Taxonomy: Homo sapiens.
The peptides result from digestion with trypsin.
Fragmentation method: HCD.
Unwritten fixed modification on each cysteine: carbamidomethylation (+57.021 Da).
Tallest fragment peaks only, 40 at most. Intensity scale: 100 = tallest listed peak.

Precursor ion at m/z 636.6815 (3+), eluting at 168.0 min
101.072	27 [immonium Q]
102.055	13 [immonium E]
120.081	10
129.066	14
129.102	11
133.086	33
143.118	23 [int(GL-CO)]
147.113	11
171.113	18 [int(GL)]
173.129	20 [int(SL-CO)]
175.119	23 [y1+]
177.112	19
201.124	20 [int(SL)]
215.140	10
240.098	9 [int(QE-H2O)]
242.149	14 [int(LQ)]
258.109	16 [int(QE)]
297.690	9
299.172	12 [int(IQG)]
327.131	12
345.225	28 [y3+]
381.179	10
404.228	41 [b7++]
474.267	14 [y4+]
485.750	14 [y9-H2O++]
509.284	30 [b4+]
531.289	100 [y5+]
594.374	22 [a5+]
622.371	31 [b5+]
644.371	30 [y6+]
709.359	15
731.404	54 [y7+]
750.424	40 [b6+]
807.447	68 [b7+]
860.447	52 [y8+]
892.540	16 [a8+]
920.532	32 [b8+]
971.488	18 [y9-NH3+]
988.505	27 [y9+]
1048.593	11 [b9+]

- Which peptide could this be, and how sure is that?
  [Gln->pyro-Glu]-QRLQIQGLQESLGEGIR, probability 0.99

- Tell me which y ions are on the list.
  y1, y3, y4, y5, y6, y7, y8 and y9.